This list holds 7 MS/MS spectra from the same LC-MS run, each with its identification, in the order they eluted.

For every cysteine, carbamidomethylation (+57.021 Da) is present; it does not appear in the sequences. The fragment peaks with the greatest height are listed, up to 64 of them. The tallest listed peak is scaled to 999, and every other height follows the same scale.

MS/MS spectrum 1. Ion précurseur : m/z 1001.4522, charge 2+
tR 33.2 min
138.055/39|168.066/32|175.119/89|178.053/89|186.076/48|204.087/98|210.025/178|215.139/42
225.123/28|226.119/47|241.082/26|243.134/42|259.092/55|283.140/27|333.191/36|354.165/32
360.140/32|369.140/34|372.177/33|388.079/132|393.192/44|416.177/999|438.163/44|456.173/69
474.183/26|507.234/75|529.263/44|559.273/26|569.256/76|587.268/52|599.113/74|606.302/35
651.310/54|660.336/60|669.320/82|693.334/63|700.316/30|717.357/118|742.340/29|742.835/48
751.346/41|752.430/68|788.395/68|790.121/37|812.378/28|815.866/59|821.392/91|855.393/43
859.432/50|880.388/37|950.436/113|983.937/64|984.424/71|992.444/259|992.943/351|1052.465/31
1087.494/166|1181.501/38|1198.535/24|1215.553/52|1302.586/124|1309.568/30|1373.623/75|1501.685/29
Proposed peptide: ELEEQASQHEQSVNSMR
Reliability: very strong
Alternative assignments: none
Modifications: none
Molecular formula: C79H128N26O33S
Ion assignments:
138.055/39 = ?|168.066/32 = ?|175.119/89 = y1|178.053/89 = ?|186.076/48 = ?|204.087/98 = ?|210.025/178 = ?|215.139/42 = a2
225.123/28 = b2-H2O|226.119/47 = ?|241.082/26 = EE-H2O internal|243.134/42 = b2|259.092/55 = EE internal|283.140/27 = ?|333.191/36 = ?|354.165/32 = b3-H2O
360.140/32 = ?|369.140/34 = ?|372.177/33 = b3|388.079/132 = ?|393.192/44 = y3|416.177/999 = EQAS internal|438.163/44 = ?|456.173/69 = ?
474.183/26 = ?|507.234/75 = y4|529.263/44 = ?|559.273/26 = ?|569.256/76 = ?|587.268/52 = ?|599.113/74 = ?|606.302/35 = y5
651.310/54 = ?|660.336/60 = ?|669.320/82 = ?|693.334/63 = y6|700.316/30 = b6|717.357/118 = ?|742.340/29 = y13-H2O 2+|742.835/48 = y13-NH3 2+
751.346/41 = y13 2+|752.430/68 = ?|788.395/68 = ?|790.121/37 = ?|812.378/28 = ?|815.866/59 = y14 2+|821.392/91 = y7|855.393/43 = ?
859.432/50 = ?|880.388/37 = y15 2+|950.436/113 = y8|983.937/64 = ?|984.424/71 = ?|992.444/259 = prec-H2O 2+|992.943/351 = prec-NH3 2+|1052.465/31 = b9
1087.494/166 = y9|1181.501/38 = b10|1198.535/24 = y10-NH3|1215.553/52 = y10|1302.586/124 = y11|1309.568/30 = b11|1373.623/75 = y12|1501.685/29 = y13

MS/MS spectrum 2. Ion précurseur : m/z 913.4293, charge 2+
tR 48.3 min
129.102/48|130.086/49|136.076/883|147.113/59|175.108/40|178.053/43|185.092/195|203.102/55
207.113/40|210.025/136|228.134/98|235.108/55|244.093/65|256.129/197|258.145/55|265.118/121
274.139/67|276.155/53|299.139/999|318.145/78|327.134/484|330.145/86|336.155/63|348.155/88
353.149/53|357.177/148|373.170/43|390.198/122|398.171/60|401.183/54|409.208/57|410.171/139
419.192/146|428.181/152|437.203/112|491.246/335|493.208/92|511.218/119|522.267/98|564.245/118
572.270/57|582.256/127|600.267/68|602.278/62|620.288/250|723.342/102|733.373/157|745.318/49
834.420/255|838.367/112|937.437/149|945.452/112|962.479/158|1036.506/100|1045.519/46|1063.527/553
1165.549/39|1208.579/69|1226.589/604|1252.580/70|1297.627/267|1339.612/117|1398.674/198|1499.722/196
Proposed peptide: YYTTAYTQTLETNEK
Reliability: very strong
Alternative assignments: none
Modifications: none
Molecular formula: C81H120N18O30
Ion assignments:
129.102/48 = y1-H2O|130.086/49 = y1-NH3|136.076/883 = imm(Y)|147.113/59 = y1|175.108/40 = TT-CO internal|178.053/43 = ?|185.092/195 = TT-H2O internal|203.102/55 = TT internal
207.113/40 = AY-CO internal|210.025/136 = ?|228.134/98 = ?|235.108/55 = AY internal|244.093/65 = NE internal|256.129/197 = TTA-H2O internal|258.145/55 = y2-H2O|265.118/121 = YT internal
274.139/67 = TTA internal|276.155/53 = y2|299.139/999 = a2|318.145/78 = TAY-H2O internal|327.134/484 = b2|330.145/86 = ?|336.155/63 = TAY internal|348.155/88 = ?
353.149/53 = ?|357.177/148 = ?|373.170/43 = y3-NH3|390.198/122 = y3|398.171/60 = ?|401.183/54 = ?|409.208/57 = ?|410.171/139 = b3-H2O
419.192/146 = ?|428.181/152 = b3|437.203/112 = YTTA internal|491.246/335 = y4|493.208/92 = ?|511.218/119 = b4-H2O|522.267/98 = ?|564.245/118 = ?
572.270/57 = a5|582.256/127 = b5-H2O|600.267/68 = b5|602.278/62 = y5-H2O|620.288/250 = y5|723.342/102 = ?|733.373/157 = y6|745.318/49 = b6-H2O
834.420/255 = y7|838.367/112 = ?|937.437/149 = ?|945.452/112 = y8-NH3|962.479/158 = y8|1036.506/100 = ?|1045.519/46 = y9-H2O|1063.527/553 = y9
1165.549/39 = ?|1208.579/69 = y10-H2O|1226.589/604 = y10|1252.580/70 = ?|1297.627/267 = y11|1339.612/117 = ?|1398.674/198 = y12|1499.722/196 = y13

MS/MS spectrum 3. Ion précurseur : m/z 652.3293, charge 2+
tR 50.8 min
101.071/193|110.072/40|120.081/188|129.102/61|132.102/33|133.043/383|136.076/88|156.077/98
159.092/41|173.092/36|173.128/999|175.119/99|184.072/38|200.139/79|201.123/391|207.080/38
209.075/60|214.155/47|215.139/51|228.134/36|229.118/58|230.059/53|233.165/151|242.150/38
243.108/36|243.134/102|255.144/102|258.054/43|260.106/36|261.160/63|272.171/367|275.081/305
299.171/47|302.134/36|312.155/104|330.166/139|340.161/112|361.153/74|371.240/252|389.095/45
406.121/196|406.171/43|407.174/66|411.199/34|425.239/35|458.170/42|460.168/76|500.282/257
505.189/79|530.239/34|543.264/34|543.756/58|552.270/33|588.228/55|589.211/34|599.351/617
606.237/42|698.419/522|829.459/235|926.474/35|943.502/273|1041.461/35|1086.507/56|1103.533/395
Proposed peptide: TVCNMVVEVPR
Reliability: very strong
Alternative assignments: none
Modifications: only the fixed ones
Molecular formula: C54H94N16O17S2
Ion assignments:
101.071/193 = ?|110.072/40 = ?|120.081/188 = ?|129.102/61 = ?|132.102/33 = ?|133.043/383 = imm(C(cam))|136.076/88 = ?|156.077/98 = ?
159.092/41 = ?|173.092/36 = ?|173.128/999 = a2|175.119/99 = y1|184.072/38 = ?|200.139/79 = ?|201.123/391 = b2|207.080/38 = ?
209.075/60 = ?|214.155/47 = ?|215.139/51 = ?|228.134/36 = ?|229.118/58 = VE internal|230.059/53 = ?|233.165/151 = ?|242.150/38 = ?
243.108/36 = ?|243.134/102 = ?|255.144/102 = y2-NH3|258.054/43 = ?|260.106/36 = VC internal|261.160/63 = ?|272.171/367 = y2|275.081/305 = CN internal
299.171/47 = ?|302.134/36 = ?|312.155/104 = ?|330.166/139 = ?|340.161/112 = ?|361.153/74 = b3|371.240/252 = y3|389.095/45 = ?
406.121/196 = CNM internal|406.171/43 = ?|407.174/66 = ?|411.199/34 = ?|425.239/35 = VEVP internal|458.170/42 = b4-NH3|460.168/76 = ?|500.282/257 = y4
505.189/79 = VCNM internal|530.239/34 = ?|543.264/34 = y9-H2O 2+|543.756/58 = y9-NH3 2+|552.270/33 = y9 2+|588.228/55 = b5-H2O|589.211/34 = b5-NH3|599.351/617 = y5
606.237/42 = b5|698.419/522 = y6|829.459/235 = y7|926.474/35 = y8-NH3|943.502/273 = y8|1041.461/35 = ?|1086.507/56 = y9-NH3|1103.533/395 = y9

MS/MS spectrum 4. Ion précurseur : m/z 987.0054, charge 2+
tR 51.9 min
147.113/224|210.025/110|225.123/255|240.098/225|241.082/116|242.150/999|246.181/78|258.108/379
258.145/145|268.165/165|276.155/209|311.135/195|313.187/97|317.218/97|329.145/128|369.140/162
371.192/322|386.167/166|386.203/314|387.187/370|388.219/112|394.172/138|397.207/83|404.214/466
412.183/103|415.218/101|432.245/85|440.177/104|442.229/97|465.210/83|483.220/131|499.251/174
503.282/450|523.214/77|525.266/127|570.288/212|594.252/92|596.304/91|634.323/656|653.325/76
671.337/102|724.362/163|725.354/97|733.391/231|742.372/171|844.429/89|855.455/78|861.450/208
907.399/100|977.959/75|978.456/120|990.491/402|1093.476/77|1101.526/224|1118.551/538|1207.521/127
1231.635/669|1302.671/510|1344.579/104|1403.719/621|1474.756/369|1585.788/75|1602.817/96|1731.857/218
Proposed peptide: LQEQATALQEQVMVQEK
Reliability: very strong
Alternative assignments: none
Modifications: none
Molecular formula: C83H141N23O30S
Ion assignments:
147.113/224 = y1|210.025/110 = ?|225.123/255 = b2-NH3|240.098/225 = QE-H2O internal|241.082/116 = ?|242.150/999 = b2|246.181/78 = ?|258.108/379 = QE internal
258.145/145 = y2-H2O|268.165/165 = ?|276.155/209 = y2|311.135/195 = EQA-H2O internal|313.187/97 = ALQ internal|317.218/97 = ?|329.145/128 = EQA internal|369.140/162 = ?
371.192/322 = b3|386.167/166 = QEQ internal|386.203/314 = y3-H2O|387.187/370 = y3-NH3|388.219/112 = ?|394.172/138 = ?|397.207/83 = ?|404.214/466 = y3
412.183/103 = ?|415.218/101 = ?|432.245/85 = ?|440.177/104 = ?|442.229/97 = ALQE internal|465.210/83 = ?|483.220/131 = ?|499.251/174 = b4
503.282/450 = y4|523.214/77 = ?|525.266/127 = ?|570.288/212 = b5|594.252/92 = ?|596.304/91 = ?|634.323/656 = y5|653.325/76 = b6-H2O
671.337/102 = b6|724.362/163 = b7-H2O|725.354/97 = ?|733.391/231 = y6|742.372/171 = b7|844.429/89 = y7-NH3|855.455/78 = b8|861.450/208 = y7
907.399/100 = ?|977.959/75 = ?|978.456/120 = ?|990.491/402 = y8|1093.476/77 = ?|1101.526/224 = y9-NH3|1118.551/538 = y9|1207.521/127 = ?
1231.635/669 = y10|1302.671/510 = y11|1344.579/104 = ?|1403.719/621 = y12|1474.756/369 = y13|1585.788/75 = y14-NH3|1602.817/96 = y14|1731.857/218 = y15

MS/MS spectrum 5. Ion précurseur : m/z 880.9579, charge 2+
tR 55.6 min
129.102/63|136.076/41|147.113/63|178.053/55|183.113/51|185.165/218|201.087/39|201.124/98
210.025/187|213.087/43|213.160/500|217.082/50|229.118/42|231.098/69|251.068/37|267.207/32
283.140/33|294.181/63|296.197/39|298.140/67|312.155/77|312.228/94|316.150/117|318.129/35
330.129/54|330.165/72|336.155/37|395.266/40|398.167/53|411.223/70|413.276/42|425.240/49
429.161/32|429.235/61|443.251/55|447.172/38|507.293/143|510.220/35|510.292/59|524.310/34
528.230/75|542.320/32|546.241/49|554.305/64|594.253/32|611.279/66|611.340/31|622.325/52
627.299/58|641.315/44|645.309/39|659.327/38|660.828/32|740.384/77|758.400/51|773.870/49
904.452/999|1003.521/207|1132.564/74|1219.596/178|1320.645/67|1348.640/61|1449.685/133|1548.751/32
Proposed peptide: VLVTESEVPANDGGVFK
Reliability: very strong
Alternative assignments: none
Modifications: none
Molecular formula: C78H125N19O27
Ion assignments:
129.102/63 = y1-H2O|136.076/41 = ?|147.113/63 = y1|178.053/55 = ?|183.113/51 = VT-H2O internal|185.165/218 = a2|201.087/39 = ?|201.124/98 = VT internal
210.025/187 = ?|213.087/43 = TE-H2O internal|213.160/500 = b2|217.082/50 = ES internal|229.118/42 = EV internal|231.098/69 = TE internal|251.068/37 = ?|267.207/32 = ?
283.140/33 = PAN internal|294.181/63 = y2|296.197/39 = ?|298.140/67 = SEV-H2O internal|312.155/77 = VTE-H2O internal|312.228/94 = b3|316.150/117 = SEV internal|318.129/35 = TES internal
330.129/54 = ?|330.165/72 = VTE internal|336.155/37 = ?|395.266/40 = b4-H2O|398.167/53 = PAND internal|411.223/70 = ?|413.276/42 = b4|425.240/49 = ?
429.161/32 = ?|429.235/61 = ?|443.251/55 = LVTE internal|447.172/38 = TESE internal|507.293/143 = y5|510.220/35 = ?|510.292/59 = ?|524.310/34 = b5-H2O
528.230/75 = ?|542.320/32 = b5|546.241/49 = ?|554.305/64 = ?|594.253/32 = ?|611.279/66 = ?|611.340/31 = b6-H2O|622.325/52 = y6
627.299/58 = ?|641.315/44 = ?|645.309/39 = ?|659.327/38 = ?|660.828/32 = ?|740.384/77 = b7-H2O|758.400/51 = b7|773.870/49 = ?
904.452/999 = y9|1003.521/207 = y10|1132.564/74 = y11|1219.596/178 = y12|1320.645/67 = ?|1348.640/61 = y13|1449.685/133 = y14|1548.751/32 = y15

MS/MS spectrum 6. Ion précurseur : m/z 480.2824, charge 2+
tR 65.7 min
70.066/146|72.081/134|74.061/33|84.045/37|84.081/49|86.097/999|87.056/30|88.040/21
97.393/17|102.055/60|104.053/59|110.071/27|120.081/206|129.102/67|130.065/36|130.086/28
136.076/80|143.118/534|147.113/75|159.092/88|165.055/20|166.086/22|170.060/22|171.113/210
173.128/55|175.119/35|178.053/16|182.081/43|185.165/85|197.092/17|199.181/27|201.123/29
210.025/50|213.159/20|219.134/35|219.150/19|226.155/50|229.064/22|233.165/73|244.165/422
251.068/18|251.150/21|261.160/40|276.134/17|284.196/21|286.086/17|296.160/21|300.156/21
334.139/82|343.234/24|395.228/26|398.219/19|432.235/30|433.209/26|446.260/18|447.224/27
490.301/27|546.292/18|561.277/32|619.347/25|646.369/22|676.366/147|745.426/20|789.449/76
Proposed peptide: GLLGEFVPK
Reliability: very strong
Alternative assignments: none
Modifications: none
Molecular formula: C46H74N10O12
Ion assignments:
70.066/146 = imm(P)|72.081/134 = imm(V)|74.061/33 = ?|84.045/37 = imm(E-H2O)|84.081/49 = imm(K-NH3)|86.097/999 = imm(L/I)|87.056/30 = ?|88.040/21 = ?
97.393/17 = ?|102.055/60 = imm(E)|104.053/59 = ?|110.071/27 = ?|120.081/206 = imm(F)|129.102/67 = y1-H2O|130.065/36 = ?|130.086/28 = y1-NH3
136.076/80 = ?|143.118/534 = a2|147.113/75 = y1|159.092/88 = ?|165.055/20 = ?|166.086/22 = ?|170.060/22 = ?|171.113/210 = b2
173.128/55 = ?|175.119/35 = ?|178.053/16 = ?|182.081/43 = ?|185.165/85 = ?|197.092/17 = ?|199.181/27 = ?|201.123/29 = ?
210.025/50 = ?|213.159/20 = ?|219.134/35 = ?|219.150/19 = ?|226.155/50 = y2-H2O|229.064/22 = ?|233.165/73 = ?|244.165/422 = y2
251.068/18 = ?|251.150/21 = ?|261.160/40 = ?|276.134/17 = ?|284.196/21 = b3|286.086/17 = ?|296.160/21 = ?|300.156/21 = LGE internal
334.139/82 = GEF internal|343.234/24 = y3|395.228/26 = y7 2+|398.219/19 = ?|432.235/30 = ?|433.209/26 = GEFV internal|446.260/18 = ?|447.224/27 = LGEF internal
490.301/27 = y4|546.292/18 = ?|561.277/32 = ?|619.347/25 = y5|646.369/22 = ?|676.366/147 = y6|745.426/20 = ?|789.449/76 = y7

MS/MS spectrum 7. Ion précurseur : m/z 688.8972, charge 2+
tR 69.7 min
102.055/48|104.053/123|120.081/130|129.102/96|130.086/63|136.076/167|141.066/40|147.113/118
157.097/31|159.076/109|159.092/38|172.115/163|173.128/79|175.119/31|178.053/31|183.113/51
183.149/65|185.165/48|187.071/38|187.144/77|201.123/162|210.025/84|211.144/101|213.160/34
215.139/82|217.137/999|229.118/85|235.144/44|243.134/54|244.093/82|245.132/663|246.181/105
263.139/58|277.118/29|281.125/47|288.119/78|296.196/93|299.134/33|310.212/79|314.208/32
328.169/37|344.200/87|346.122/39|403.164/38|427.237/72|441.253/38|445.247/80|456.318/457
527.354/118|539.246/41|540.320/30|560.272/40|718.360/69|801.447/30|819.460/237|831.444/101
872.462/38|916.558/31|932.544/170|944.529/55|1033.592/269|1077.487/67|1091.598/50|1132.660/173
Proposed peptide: MIVTLEYAPIVK
Reliability: very strong
Alternative assignments: none
Modifications: none
Molecular formula: C65H109N13O17S
Ion assignments:
102.055/48 = imm(E)|104.053/123 = imm(M)|120.081/130 = ?|129.102/96 = y1-H2O|130.086/63 = y1-NH3|136.076/167 = imm(Y)|141.066/40 = ?|147.113/118 = y1
157.097/31 = ?|159.076/109 = ?|159.092/38 = ?|172.115/163 = ?|173.128/79 = VT-CO internal|175.119/31 = ?|178.053/31 = ?|183.113/51 = VT-H2O internal
183.149/65 = PI-CO internal|185.165/48 = IV-CO internal|187.071/38 = ?|187.144/77 = TL-CO internal|201.123/162 = VT internal|210.025/84 = ?|211.144/101 = PI internal|213.160/34 = IV internal
215.139/82 = TL internal|217.137/999 = a2|229.118/85 = ?|235.144/44 = ?|243.134/54 = LE internal|244.093/82 = ?|245.132/663 = b2|246.181/105 = y2
263.139/58 = ?|277.118/29 = ?|281.125/47 = ?|288.119/78 = ?|296.196/93 = IVT-H2O internal|299.134/33 = ?|310.212/79 = PIV internal|314.208/32 = IVT internal
328.169/37 = ?|344.200/87 = b3|346.122/39 = ?|403.164/38 = ?|427.237/72 = b4-H2O|441.253/38 = ?|445.247/80 = b4|456.318/457 = y4
527.354/118 = y5|539.246/41 = ?|540.320/30 = b5-H2O|560.272/40 = ?|718.360/69 = ?|801.447/30 = y7-H2O|819.460/237 = y7|831.444/101 = ?
872.462/38 = ?|916.558/31 = ?|932.544/170 = y8|944.529/55 = ?|1033.592/269 = y9|1077.487/67 = ?|1091.598/50 = ?|1132.660/173 = y10
Likely interfering peptide: TGEFLIDEDVLK/2 at m/z 689.86, with b2 159.076, b3 288.119, y6 718.360, y7 831.444, y8 944.529, y9 1091.598

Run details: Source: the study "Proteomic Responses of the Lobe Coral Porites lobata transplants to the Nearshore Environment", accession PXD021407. The sample derives from Porites lobata. Reciprocal transplant experiment with lobe coral colonies from a polluted nearshore site and a less polluted offshore site, testing whether the populations are locally adapted. Fragments of three colonies per population were back- or cross-transplanted for 30 days (4 origin-by-site treatments) and the coral host proteome was compared. Proteolytic enzyme: trypsin. MS/MS on Q Exactive, fragmentation by HCD.